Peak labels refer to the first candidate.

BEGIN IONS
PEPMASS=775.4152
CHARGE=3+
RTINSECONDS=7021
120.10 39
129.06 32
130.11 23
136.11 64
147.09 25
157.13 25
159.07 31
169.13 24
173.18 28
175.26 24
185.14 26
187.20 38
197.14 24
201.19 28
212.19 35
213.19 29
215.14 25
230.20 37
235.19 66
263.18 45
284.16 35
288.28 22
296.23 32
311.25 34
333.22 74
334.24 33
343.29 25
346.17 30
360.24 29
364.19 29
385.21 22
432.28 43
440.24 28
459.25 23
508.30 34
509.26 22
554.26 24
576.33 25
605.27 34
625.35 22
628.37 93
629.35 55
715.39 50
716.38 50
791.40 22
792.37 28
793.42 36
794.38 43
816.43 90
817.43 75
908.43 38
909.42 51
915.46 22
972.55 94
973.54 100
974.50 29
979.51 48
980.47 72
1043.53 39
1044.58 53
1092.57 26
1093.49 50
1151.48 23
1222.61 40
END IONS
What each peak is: 120.10 is immonium F; 129.06 is y1-H2O; 136.11 is immonium Y; 147.09 is y1; 159.07 is immonium W; 235.19 is a2; 263.18 is b2; 333.22 is y2; 346.17 is b3-H2O; 364.19 is b3; 432.28 is y3; 459.25 is b4-H2O; 605.27 is b5; 628.37 is y5; 715.39 is y6; 791.40 is b6; 816.43 is y7; 915.46 is y8; 972.55 is y9; 1043.53 is y10; 1151.48 is b9-NH3
Interpretation: VYTLQWFETLAGVTSPVVWK, near certain
Matched intensity: 39%
Cleavages seen: 13 of 19
Species: Salmonella phage

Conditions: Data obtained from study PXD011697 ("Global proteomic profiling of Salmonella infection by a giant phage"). The sample was sourced from Salmonella phage SPN3US. Sample conditions: material: cells; medium: M9CA medium with glucose. Proteolytic enzyme: trypsin. The peptides were measured on Orbitrap Fusion Lumos. Fragments were measured at unit resolution, so match them within 0.5 m/z.